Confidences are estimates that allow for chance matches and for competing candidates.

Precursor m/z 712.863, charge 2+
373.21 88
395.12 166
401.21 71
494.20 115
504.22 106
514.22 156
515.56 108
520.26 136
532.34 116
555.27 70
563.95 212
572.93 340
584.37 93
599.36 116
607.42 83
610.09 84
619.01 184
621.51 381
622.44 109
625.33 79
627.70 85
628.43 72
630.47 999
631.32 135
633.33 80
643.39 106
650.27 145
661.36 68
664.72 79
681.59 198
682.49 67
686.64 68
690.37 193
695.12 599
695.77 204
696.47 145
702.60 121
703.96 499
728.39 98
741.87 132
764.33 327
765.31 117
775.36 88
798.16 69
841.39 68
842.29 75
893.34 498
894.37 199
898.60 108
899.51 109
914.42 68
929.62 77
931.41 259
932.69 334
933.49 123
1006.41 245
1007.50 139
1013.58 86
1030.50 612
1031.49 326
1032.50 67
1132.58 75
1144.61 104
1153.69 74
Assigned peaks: 395.12 (y3) | 401.21 (b4-H2O) | 494.20 (y4) | 504.22 (a5) | 514.22 (b5-H2O) | 532.34 (b5) | 572.93 (b10++) | 630.47 (b11++) | 633.33 (a6 or y5-NH3) | 650.27 (y5) | 661.36 (b6) | 703.96 (p-H2O++) | 764.33 (y6) | 765.31 (y6 13C) | 775.36 (b7) | 893.34 (y7) | 894.37 (y7 13C) | 914.42 (b8-NH3) | 931.41 (b8) | 1006.41 (y8) | 1007.50 (y8 13C) | 1013.58 (b9-NH3) | 1030.50 (b9) | 1031.49 (b9 13C) | 1144.61 (b10)
Top candidate: LGTFLENRVNDF
P(correct): 99%
Alternatives: n/a
Molecular formula: C64H97N17O20
Monoisotopic mass: 1423.7096 Da
Explained intensity: 53%
Cleavages seen: 8 of 11
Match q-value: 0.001
Protein match: Histone acetyltransferase p300 (EP300, Q09472)
Taxon: Homo sapiens
Measured neutral mass: 1423.711 Da
Specificity: one end was not made by the enzyme

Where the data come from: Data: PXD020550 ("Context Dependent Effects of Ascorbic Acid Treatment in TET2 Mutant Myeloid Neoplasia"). Species sampled: Homo sapiens. The digesting enzyme was trypsin. Mass spectrometer: LTQ Orbitrap Elite. Fragmentation method: CID. Fragment masses are of low resolution, good to about 0.5 m/z.